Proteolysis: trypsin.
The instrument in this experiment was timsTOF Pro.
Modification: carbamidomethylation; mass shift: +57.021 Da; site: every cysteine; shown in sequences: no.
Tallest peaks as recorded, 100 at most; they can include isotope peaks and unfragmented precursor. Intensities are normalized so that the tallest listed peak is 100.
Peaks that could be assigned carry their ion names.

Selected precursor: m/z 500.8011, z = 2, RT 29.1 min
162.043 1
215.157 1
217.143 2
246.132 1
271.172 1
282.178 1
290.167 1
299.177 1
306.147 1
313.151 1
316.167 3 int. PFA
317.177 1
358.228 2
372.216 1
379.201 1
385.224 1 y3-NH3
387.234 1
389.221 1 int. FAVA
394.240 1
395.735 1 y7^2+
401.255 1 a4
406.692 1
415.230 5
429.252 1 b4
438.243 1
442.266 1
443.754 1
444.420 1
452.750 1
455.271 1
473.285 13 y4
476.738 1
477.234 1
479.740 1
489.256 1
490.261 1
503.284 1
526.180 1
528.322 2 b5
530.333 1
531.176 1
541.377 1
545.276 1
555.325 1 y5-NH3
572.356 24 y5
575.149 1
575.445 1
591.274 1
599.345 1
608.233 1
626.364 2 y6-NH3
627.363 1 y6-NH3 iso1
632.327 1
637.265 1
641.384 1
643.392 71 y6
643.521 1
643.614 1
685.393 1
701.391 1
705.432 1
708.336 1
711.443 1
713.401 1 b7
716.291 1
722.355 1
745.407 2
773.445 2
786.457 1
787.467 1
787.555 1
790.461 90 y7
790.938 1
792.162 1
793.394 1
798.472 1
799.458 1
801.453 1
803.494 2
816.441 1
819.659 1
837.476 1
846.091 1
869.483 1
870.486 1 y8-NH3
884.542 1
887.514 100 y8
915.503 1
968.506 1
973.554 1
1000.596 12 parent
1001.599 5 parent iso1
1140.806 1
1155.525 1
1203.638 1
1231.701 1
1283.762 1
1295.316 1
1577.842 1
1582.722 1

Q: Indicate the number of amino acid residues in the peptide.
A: The peptide is 9 residues long.

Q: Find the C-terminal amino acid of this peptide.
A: R, arginine.

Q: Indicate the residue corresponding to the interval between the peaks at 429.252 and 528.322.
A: The step is 99.070; valine (V) has residue mass 99.068 and matches it.

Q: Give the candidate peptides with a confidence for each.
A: IPFAVANLR [0.99]

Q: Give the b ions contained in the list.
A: b4, b5 and b7.

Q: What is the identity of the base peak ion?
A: The annotation at m/z 887.514 is y8, which stands for the last 8 residues (PFAVANLR), charge 1+.